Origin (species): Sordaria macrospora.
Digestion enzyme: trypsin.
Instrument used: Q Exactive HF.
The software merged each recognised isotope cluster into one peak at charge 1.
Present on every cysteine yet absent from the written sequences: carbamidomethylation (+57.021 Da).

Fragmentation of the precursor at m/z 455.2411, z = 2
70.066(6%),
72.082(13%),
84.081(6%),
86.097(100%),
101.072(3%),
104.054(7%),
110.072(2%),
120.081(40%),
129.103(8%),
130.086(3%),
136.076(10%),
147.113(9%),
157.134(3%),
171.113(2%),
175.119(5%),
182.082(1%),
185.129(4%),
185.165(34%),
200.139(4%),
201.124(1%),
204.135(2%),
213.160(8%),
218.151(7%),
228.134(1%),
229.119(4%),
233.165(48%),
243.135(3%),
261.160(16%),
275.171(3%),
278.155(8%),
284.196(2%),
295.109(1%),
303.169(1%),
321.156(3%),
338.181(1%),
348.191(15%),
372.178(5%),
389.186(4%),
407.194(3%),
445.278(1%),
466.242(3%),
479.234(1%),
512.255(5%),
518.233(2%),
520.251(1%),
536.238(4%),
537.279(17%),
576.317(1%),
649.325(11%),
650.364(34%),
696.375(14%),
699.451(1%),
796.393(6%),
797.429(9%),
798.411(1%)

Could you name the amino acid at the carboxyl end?
Lysine (K).

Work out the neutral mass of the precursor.
First m/z − 1.00728, then × 2: 908.468 Da.

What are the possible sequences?
IFIEEMK
P(correct): 0.99
Lower-ranked matches: none

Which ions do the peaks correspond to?
147.113  y1
278.155  y2
407.194  y3
536.238  y4
649.325  y5
796.393  y6
261.160  b2
129.103  y1-H2O
130.086  y1-NH3
389.186  y3-H2O
518.233  y4-H2O
233.165  a2
243.135  internal IE
372.178  internal IEE
84.081  imm(K-NH3)
86.097  imm(L/I)
104.054  imm(M)
120.081  imm(F)

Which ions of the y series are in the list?
y1, y2, y3, y4, y5 and y6.